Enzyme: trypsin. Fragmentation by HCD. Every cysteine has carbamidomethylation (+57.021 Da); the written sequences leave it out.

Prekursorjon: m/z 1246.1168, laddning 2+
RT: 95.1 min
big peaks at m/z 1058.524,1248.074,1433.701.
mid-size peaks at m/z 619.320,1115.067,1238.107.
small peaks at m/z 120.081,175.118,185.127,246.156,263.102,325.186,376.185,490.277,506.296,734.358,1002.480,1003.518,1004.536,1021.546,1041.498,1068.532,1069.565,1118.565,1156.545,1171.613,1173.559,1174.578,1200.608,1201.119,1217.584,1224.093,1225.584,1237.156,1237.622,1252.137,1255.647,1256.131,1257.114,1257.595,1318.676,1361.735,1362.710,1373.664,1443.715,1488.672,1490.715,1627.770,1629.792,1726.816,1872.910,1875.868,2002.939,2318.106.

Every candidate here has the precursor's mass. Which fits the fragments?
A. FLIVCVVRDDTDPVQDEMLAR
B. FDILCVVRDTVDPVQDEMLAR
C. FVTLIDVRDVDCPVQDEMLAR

B, which is FDILCVVRDTVDPVQDEMLAR. b and y ions matched in the spectrum: 10 for A, 15 for B and 8 for C.

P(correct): 99%
Peak labels: [(120.081, "immonium F"), (175.118, "y1"), (185.127, "internal LA"), (246.156, "y2"), (263.102, "b2"), (325.186, "internal PVQ"), (376.185, "b3"), (490.277, "y4"), (619.320, "y5"), (1041.498, "y9-NH3"), (1058.524, "y9"), (1115.067, "y19^2"), (1118.565, "b9"), (1173.559, "y10"), (1318.676, "b11"), (1373.664, "y12"), (1433.701, "b12"), (1627.770, "y14-NH3"), (1726.816, "y15-NH3"), (1872.910, "b16"), (2002.939, "y17")]